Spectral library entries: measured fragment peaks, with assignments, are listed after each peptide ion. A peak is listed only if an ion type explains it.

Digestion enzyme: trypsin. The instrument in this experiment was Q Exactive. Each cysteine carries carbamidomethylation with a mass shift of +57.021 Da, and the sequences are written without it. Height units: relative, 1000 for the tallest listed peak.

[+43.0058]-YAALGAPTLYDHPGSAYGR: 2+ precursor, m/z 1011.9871
[207.076,84] [b1]  [278.113,723] [b2]  [349.150,792] [b3]
[462.234,365] [b4]  [519.257,389] [b5]  [707.345,635] [y7]
[717.339,397] [y13 2+]  [752.860,78] [y14 2+]  [781.370,89] [y15 2+]
[837.909,65] [y16 2+]  [844.404,714] [y8]  [1122.487,107] [y10]
[1433.681,1000] [y13]  [1561.740,413] [y15]  [1674.828,80] [y16]
Estimated confidence: 90%

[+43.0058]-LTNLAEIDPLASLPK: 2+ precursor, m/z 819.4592
[129.102,485] [a1]  [147.113,125] [y1]  [157.097,732] [b1]
[200.140,136] [int(NL-CO)]  [216.098,494] [int(TN)]  [228.134,161] [int(NL)]
[240.134,325] [b2-H2O]  [244.165,592] [y2]  [258.145,135] [b2]
[282.182,229] [int(PLA)]  [311.171,184] [int(TNL-H2O)]  [329.181,376] [int(TNL)]
[354.176,780] [b3-H2O]  [357.251,145] [y3]  [369.213,128] [int(PLAS)]
[372.187,914] [b3]  [444.282,289] [y4]  [457.279,113] [a4]
[482.296,128] [int(PLASL)]  [485.272,642] [b4]  [515.318,151] [y5]
[556.307,212] [b5]  [725.456,1000] [y7]  [840.480,492] [y8]
[953.567,369] [y9]  [1082.608,529] [y10]  [1153.649,785] [y11]
[1266.725,115] [y12]
Estimated confidence: 90%

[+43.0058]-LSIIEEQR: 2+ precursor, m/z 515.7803
[101.071,31] [imm(Q)]  [102.055,32] [imm(E)]  [129.102,593] [a1]
[157.097,346] [b1]  [158.092,25] [y1-NH3]  [173.129,151] [int(SI-CO)]
[175.119,231] [y1]  [183.113,67] [int(SI-H2O)]  [201.123,123] [int(SI)]
[226.118,201] [b2-H2O]  [244.129,245] [b2]  [286.150,35] [y2-NH3]
[303.178,262] [y2]  [339.203,189] [b3-H2O]  [357.212,77] [b3]
[432.220,160] [y3]  [543.252,27] [y4-H2O]  [561.262,562] [y4]
[656.333,26] [y5-H2O]  [674.345,1000] [y5]  [787.428,271] [y6]
[857.442,28] [y7-NH3]  [874.461,631] [y7]
Estimated confidence: 90%

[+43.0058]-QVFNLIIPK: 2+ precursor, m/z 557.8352
[101.071,91] [imm(Q)]  [120.081,257] [imm(F)]  [129.102,175] [y1-H2O]
[144.077,330] [a1]  [147.113,174] [y1]  [172.072,1000] [b1]
[200.138,49] [int(NL-CO)]  [211.143,52] [int(IP)]  [226.155,179] [y2-H2O]
[228.134,80] [int(NL)]  [244.165,979] [y2]  [254.112,48] [b2-NH3]
[262.119,78] [int(FN)]  [271.140,184] [b2]  [341.217,173] [int(NLI)]
[357.250,166] [y3]  [361.189,66] [int(VFN)]  [375.200,281] [int(FNL)]
[401.183,69] [b3-NH3]  [474.269,74] [int(VFNL)]  [488.290,229] [int(FNLI)]
[515.224,65] [b4-NH3]  [532.249,47] [b4]  [628.309,59] [b5-NH3]
[645.336,94] [b5]  [844.525,79] [y7]
Estimated confidence: 85%

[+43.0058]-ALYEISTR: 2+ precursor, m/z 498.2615
[115.051,185] [b1]  [136.076,621] [imm(Y)]  [158.092,19] [y1-NH3]
[175.119,183] [y1]  [189.088,19] [int(ST)]  [200.140,92] [a2]
[228.134,336] [b2]  [249.160,85] [int(LY-CO)]  [259.141,41] [y2-NH3]
[265.119,114] [int(YE-CO)]  [276.168,38] [y2]  [277.155,21] [int(LY)]
[293.114,187] [int(YE)]  [346.172,32] [y3-NH3]  [363.200,284] [y3]
[391.194,30] [b3]  [406.199,25] [int(LYE)]  [476.282,597] [y4]
[587.311,89] [y5-H2O]  [605.324,755] [y5]  [751.359,22] [y6-NH3]
[768.389,1000] [y6]  [881.475,198] [y7]
Estimated confidence: 90%